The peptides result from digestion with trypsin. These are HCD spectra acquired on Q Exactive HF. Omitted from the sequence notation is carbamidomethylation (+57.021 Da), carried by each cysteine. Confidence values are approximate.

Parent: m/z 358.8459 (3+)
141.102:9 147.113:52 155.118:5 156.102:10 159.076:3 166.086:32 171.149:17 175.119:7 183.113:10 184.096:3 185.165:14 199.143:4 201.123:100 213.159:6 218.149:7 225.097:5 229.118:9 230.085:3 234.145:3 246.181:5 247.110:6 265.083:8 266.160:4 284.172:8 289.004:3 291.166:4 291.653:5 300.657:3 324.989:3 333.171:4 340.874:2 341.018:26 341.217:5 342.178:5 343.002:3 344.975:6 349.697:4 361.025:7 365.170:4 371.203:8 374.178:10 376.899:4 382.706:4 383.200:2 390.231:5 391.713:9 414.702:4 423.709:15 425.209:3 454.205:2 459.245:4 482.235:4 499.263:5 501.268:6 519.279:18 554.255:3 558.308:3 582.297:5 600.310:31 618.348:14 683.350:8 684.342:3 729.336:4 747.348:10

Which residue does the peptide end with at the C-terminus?
The residue is lysine (K).

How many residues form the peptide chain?
A total of 9 residues.

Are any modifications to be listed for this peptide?
Yes; oxidation on M4.

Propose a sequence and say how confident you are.
  DIVM[Oxidation]TQSHK (confidence 0.99)

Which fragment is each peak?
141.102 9 ?
147.113 52 y(1)+
155.118 5 ?
156.102 10 ?
159.076 3 ?
166.086 32 ?
171.149 17 ?
175.119 7 ?
183.113 10 ?
184.096 3 ?
185.165 14 int(IV-CO)
199.143 4 ?
201.123 100 a(2)+
213.159 6 int(IV)
218.149 7 ?
225.097 5 int(SH)
229.118 9 b(2)+
230.085 3 ?
234.145 3 ?
246.181 5 ?
247.110 6 int(VM[Oxidation])
265.083 8 ?
266.160 4 y(2)-H2O+
284.172 8 y(2)+
289.004 3 ?
291.166 4 ?
291.653 5 y(5)-H2O++
300.657 3 y(5)++
324.989 3 ?
333.171 4 ?
340.874 2 ?
341.018 26 ?
341.217 5 ?
342.178 5 y(6)-CH4SO++
343.002 3 ?
344.975 6 ?
349.697 4 ?
361.025 7 ?
365.170 4 y(6)-H2O++
371.203 8 y(3)+
374.178 10 y(6)++
376.899 4 ?
382.706 4 ?
383.200 2 ?
390.231 5 ?
391.713 9 y(7)-CH4SO++
414.702 4 y(7)-H2O++
423.709 15 y(7)++
425.209 3 ?
454.205 2 int(TQSH)
459.245 4 ?
482.235 4 y(4)-NH3+
499.263 5 y(4)+
501.268 6 ?
519.279 18 ?
554.255 3 ?
558.308 3 ?
582.297 5 y(5)-H2O+
600.310 31 y(5)+
618.348 14 ?
683.350 8 y(6)-CH4SO+
684.342 3 ?
729.336 4 y(6)-H2O+
747.348 10 y(6)+

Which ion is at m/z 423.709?
Ion: y(7)++. m/z: 423.709. Corresponds to the last 7 residues (VMTQSHK), charge 2+.

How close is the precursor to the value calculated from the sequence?
The calculated m/z is 358.8465, so the error is -1.6 ppm.

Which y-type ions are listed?
y1, y2, y3, y4, y5, y6 and y7.

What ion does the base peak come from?
m/z 201.123 is due to a(2)+, that is, the first 2 residues (DI), charge 1+, minus CO.